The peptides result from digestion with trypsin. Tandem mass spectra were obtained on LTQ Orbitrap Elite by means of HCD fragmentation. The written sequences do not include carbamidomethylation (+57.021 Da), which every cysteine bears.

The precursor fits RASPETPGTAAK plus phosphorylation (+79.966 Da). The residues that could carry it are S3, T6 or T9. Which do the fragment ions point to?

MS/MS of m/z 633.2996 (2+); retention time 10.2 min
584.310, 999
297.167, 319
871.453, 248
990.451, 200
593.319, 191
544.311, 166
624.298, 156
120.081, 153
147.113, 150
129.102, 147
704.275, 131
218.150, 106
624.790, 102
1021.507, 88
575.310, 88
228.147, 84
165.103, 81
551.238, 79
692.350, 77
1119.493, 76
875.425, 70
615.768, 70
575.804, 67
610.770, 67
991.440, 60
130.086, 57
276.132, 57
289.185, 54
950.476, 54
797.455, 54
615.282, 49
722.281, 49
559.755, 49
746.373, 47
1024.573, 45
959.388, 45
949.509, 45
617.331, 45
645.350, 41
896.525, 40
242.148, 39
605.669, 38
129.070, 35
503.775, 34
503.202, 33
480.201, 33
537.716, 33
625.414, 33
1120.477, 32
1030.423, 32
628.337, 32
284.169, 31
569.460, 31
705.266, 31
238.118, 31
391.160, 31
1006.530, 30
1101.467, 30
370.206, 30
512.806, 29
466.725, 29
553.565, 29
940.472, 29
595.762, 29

Result: site S3, RAS[Phospho]PETPGTAAK. S3, not T6, is consistent with y7 at 645.350 and y9 at 871.453. Take y6 at 544.311, b6 at 722.281 and y9 at 871.453: this evidence fits S3 and not T9.

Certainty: confident, 99%
Peak identities: y1-H2O at 129.102, y1-NH3 at 130.086, y1 at 147.113, y2 at 218.150, b2 at 228.147, y3 at 289.185, b3-H3PO4 at 297.167, b9-H2O^2 at 480.201, y6 at 544.311, b11-H2O^2 at 551.238, precursor-H3PO4^2 at 584.310, precursor-H2O^2 at 624.298, precursor-NH3^2 at 624.790, y7-NH3 at 628.337, y7 at 645.350, b6-H2O at 704.275, b6-NH3 at 705.266, b6 at 722.281, y9 at 871.453, y10-H3PO4 at 940.472, b10-H3PO4 at 950.476, b9-H2O at 959.388, b11-H3PO4 at 1021.507, b10-H2O at 1030.423, b11-H2O at 1101.467, b11 at 1119.493